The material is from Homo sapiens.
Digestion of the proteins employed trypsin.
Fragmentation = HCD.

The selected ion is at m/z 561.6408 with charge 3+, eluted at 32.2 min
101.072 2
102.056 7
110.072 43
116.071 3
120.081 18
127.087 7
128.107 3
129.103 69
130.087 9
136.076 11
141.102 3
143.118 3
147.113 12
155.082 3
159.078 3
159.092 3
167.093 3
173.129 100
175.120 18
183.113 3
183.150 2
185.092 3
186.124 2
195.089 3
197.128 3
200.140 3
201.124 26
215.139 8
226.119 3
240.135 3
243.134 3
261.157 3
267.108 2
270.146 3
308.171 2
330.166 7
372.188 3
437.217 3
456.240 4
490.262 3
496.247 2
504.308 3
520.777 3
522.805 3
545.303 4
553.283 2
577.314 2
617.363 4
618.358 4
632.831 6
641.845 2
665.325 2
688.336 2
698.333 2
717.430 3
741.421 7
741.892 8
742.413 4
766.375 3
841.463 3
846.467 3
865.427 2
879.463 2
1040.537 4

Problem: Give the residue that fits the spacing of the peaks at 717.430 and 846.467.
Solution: The peaks are 129.037 apart, matching glutamate (E) with residue mass 129.043.

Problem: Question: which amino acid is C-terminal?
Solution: K (lysine).

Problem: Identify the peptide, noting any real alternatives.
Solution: SLSIEIGHEVKTQNK - 0.99

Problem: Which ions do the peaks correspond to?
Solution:
* 147.113 = y1
* 261.157 = y2
* 490.262 = y4
* 618.358 = y5
* 717.430 = y6
* 846.467 = y7
* 1040.537 = y9
* 520.777 = y9²⁺
* 577.314 = y10²⁺
* 641.845 = y11²⁺
* 741.892 = y13²⁺
* 201.124 = b2
* 129.103 = y1-H2O
* 130.087 = y1-NH3
* 372.188 = y3-NH3
* 632.831 = y11-H2O²⁺
* 183.113 = b2-H2O
* 270.146 = b3-H2O
* 173.129 = a2
* 167.093 = int. GH-CO
* 195.089 = int. GH
* 215.139 = int. IE-CO
* 243.134 = int. IE
* 267.108 = int. HE
* 308.171 = int. IGH
* 330.166 = int. SIE
* 437.217 = int. EIGH
* 101.072 = Imm-Q
* 102.056 = Imm-E
* 110.072 = Imm-H

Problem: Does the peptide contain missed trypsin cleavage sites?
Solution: 1: after K11.

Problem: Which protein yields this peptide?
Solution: BET1 homolog (BET1, O15155), residues 48 to 62.

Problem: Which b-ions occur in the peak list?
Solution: b2.

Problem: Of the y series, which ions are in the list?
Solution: y1, y2, y4, y5, y6, y7, y9, y10, y11 and y13.